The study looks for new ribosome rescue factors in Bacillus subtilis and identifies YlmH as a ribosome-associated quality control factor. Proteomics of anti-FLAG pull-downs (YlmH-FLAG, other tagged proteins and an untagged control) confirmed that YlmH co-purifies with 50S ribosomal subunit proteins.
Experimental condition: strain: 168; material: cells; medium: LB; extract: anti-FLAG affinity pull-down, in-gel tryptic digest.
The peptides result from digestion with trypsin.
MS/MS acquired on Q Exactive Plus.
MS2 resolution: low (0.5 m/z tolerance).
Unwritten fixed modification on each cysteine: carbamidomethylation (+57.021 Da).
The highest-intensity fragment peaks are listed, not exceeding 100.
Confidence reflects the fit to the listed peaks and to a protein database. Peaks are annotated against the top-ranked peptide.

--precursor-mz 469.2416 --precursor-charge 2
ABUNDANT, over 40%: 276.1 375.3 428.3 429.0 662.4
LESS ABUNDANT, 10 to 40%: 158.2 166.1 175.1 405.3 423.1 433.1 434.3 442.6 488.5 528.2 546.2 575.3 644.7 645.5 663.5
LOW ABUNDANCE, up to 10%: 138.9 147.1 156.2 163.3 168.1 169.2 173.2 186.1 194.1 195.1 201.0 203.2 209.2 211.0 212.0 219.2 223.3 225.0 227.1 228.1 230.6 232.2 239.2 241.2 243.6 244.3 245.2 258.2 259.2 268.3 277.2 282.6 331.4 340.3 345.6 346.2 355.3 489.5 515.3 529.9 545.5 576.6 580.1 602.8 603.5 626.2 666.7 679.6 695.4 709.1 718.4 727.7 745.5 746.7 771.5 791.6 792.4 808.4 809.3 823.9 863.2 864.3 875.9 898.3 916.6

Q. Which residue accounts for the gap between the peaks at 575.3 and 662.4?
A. The two peaks differ by 87.1; this matches serine (S), residue mass 87.0.

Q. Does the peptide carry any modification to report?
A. Yes, namely oxidation on M2.

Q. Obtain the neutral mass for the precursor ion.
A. 936.469 Da, where the mass equals 2 times (m/z − 1.00728).

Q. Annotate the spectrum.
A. 175.1: y1; 375.3: y3; 488.5: y4; 575.3: y5; 662.4: y6; 809.3: y7; 405.3: y7(2+); 158.2: y1-NH3; 346.2: b3-NH3; 433.1: b4-NH3; 546.2: b5-NH3; 745.5: b7-H2O; 259.2: b2-NH3 or y2-NH3; 276.1: y2 or b2; 489.5: y4 isotope; 663.5: y6 isotope

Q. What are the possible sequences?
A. QM(ox)SSLVTR
Est. probability: 99%
Other possibilities: none

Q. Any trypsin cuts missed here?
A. No missed sites.

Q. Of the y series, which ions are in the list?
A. y1, y3, y4, y5, y6 and y7.